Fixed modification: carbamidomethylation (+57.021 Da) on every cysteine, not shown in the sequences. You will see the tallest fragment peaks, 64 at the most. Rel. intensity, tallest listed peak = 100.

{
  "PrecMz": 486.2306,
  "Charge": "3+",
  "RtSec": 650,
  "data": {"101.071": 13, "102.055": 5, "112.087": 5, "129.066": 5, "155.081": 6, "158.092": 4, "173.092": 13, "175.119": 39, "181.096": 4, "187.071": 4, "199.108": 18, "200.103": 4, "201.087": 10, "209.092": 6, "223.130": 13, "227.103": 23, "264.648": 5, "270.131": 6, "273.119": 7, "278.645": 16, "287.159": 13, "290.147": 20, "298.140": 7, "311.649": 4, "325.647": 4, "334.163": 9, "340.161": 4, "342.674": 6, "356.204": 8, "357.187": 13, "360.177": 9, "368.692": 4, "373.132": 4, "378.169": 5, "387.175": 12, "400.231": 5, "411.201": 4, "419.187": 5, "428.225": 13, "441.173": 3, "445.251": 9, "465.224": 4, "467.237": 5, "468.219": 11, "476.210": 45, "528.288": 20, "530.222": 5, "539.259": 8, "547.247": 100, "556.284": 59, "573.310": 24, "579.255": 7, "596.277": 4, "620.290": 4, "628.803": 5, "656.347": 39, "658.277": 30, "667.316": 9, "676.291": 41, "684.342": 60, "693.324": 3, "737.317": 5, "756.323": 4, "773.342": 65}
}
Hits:
1) AERAQQPEAGEDR, 0.99
Mods: none; Molecular formula: C57H93N21O24; Bonds covered: 12 of 12; Measured neutral mass: 1455.670 Da
Interpreted peaks: 101.07 = Imm-Q, 102.06 = Imm-E, 112.09 = Imm-R-NH3, 129.07 = int. AG, 158.09 = y1-NH3, 173.09 = a2, 175.12 = y1, 187.07 = int. GE, 199.11 = int. PE-CO, 200.10 = int. AQ, 201.09 = b2, 209.09 = int. PE-H2O, 227.10 = int. PE, 270.13 = b5-NH3++, 273.12 = y2-NH3, 278.65 = b5++, 290.15 = y2, 298.14 = int. PEA, 334.16 = b6-NH3++, 340.16 = b3-NH3, 342.67 = b6++, 356.20 = int. RAQ, 357.19 = b3, 373.13 = int. AGED, 378.17 = y7-H2O++, 387.18 = y7++, 400.23 = a4, 411.20 = b4-NH3, 419.19 = y3, 428.23 = b4, 476.21 = y4, 528.29 = a5, 530.22 = y5-NH3, 539.26 = b5-NH3, 547.25 = y5, 556.28 = b5, 620.29 = y11-NH3++, 628.80 = y11++, 656.35 = a6, 658.28 = y6-H2O, 667.32 = b6-NH3, 676.29 = y6, 684.34 = b6, 693.32 = y12++, 756.32 = y7-NH3, 773.34 = y7

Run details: Sample conditions: run type: standard. Fragmentation = HCD. No biological sample was used; the peptides were synthesised.